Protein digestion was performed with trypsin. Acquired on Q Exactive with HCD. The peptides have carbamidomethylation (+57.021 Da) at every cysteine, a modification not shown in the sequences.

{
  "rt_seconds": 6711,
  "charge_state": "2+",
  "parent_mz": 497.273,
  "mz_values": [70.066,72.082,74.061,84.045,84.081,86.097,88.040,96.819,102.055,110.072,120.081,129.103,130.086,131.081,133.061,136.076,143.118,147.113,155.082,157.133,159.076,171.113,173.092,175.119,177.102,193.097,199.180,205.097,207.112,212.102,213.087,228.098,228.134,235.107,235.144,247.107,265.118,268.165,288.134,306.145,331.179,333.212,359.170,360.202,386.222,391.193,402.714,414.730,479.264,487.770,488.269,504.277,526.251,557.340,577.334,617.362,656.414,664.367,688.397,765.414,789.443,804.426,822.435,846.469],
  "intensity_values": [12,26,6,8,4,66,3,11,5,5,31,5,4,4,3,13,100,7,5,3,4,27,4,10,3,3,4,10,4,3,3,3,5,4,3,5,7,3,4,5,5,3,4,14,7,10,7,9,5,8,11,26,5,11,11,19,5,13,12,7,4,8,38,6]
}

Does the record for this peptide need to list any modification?
No.

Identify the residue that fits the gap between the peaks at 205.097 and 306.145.
The gap is 101.048, which matches threonine (T), residue mass 101.048.

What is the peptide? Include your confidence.
FGTAILSER
P(correct): 0.99
Could also be: n/a

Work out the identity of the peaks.
Imm-T = 74.061, Imm-E-H2O = 84.045, Imm-L/I = 86.097, Imm-E = 102.055, Imm-F = 120.081, y1 = 175.119, a2 = 177.102, b2 = 205.097, b3-H2O = 288.134, b3 = 306.145, b4-H2O = 359.170, y7-H2O++ = 386.222, y3 = 391.193, y8-H2O++ = 414.730, prec-H2O++ = 488.269, y4 = 504.277, y5 = 617.362, y6 = 688.397, y7 = 789.443, y8 = 846.469

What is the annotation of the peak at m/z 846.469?
The peak at m/z 846.469 is assigned to y8, which represents the last 8 residues (GTAILSER), charge 1+.

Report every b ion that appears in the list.
b2 and b3.

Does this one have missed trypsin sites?
No.

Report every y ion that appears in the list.
y1, y3, y4, y5, y6, y7 and y8.